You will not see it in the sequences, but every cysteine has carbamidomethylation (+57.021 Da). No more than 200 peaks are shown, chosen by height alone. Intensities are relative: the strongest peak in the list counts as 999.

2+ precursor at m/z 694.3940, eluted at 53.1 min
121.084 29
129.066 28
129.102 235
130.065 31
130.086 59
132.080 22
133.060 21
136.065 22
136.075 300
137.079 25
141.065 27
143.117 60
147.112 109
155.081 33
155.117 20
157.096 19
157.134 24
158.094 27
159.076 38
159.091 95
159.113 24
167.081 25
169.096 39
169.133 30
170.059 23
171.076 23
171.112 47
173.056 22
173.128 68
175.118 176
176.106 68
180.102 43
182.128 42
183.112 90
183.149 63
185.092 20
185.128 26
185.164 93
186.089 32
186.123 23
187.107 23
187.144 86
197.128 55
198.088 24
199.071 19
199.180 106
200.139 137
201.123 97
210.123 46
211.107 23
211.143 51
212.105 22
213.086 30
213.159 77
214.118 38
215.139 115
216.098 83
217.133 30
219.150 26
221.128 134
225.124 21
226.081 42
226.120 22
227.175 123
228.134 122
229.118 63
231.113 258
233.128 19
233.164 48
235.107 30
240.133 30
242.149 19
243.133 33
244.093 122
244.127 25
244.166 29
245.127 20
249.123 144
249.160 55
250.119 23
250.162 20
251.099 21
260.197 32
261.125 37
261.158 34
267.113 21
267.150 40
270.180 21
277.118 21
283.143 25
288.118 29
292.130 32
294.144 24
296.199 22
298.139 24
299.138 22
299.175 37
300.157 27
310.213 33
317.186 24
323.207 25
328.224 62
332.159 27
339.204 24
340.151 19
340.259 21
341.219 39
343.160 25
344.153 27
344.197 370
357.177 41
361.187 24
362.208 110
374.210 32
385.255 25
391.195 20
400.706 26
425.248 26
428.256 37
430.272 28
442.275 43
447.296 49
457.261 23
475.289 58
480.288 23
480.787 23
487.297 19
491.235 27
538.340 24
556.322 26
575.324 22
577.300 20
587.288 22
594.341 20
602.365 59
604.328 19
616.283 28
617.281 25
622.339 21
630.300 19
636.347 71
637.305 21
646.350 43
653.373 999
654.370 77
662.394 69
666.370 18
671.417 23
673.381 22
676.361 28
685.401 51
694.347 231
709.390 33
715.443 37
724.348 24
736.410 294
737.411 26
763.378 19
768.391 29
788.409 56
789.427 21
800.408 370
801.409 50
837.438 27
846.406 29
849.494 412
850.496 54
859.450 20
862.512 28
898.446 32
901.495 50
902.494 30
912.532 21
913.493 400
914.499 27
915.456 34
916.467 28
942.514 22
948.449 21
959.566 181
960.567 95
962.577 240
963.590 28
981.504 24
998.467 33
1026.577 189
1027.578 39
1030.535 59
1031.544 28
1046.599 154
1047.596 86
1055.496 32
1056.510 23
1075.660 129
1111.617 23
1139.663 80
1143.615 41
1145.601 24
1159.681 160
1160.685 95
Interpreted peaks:
m/z 175.118: y1 +R
m/z 385.255: y3 +PI
m/z 442.275: y4 +G
m/z 556.322: y5 +N
m/z 653.373: y6 +P
m/z 800.408: y7 +M(ox)
m/z 400.706: y7^2+
m/z 913.493: y8 +I
m/z 1026.577: y9 +L
m/z 1139.663: y10 +L
m/z 249.123: b2 +FT
m/z 362.208: b3 +L
m/z 475.289: b4 +L
m/z 158.094: y1-NH3
m/z 425.248: y4-NH3
m/z 636.347: y6-NH3
m/z 736.410: y7-CH4SO
m/z 849.494: y8-CH4SO
m/z 962.577: y9-CH4SO
m/z 1075.660: y10-CH4SO
m/z 231.113: b2-H2O
m/z 344.197: b3-H2O
m/z 671.417: b6-CH4SO
m/z 221.128: a2
m/z 447.296: a4
m/z 662.394: precursor-CH4SO^2+
m/z 310.213: TLL-H2O internal
m/z 328.224: TLL internal
m/z 340.259: LLI internal
m/z 374.210: LIM(ox) internal
m/z 487.297: LLIM(ox) internal
m/z 654.370: y6 M+1
m/z 737.411: y7-CH4SO M+1
m/z 801.409: y7 M+1
m/z 850.496: y8-CH4SO M+1
m/z 914.499: y8 M+1
m/z 1027.578: y9 M+1
ID: FTLLIM(ox)PNGPIR, confident, 99%
PTMs: oxidation on M6
Chemical formula: C64H106N16O16S
Theoretical neutral mass: 1386.7693 Da
Share of listed intensity explained: 42%
Backbone bonds with an ion: 9 of 11
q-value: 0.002
Neutral mass: 1386.773 Da

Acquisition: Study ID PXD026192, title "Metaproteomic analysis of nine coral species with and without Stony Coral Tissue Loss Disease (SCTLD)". Protein digestion was performed with trypsin. Analysis was carried out on Orbitrap Fusion Lumos.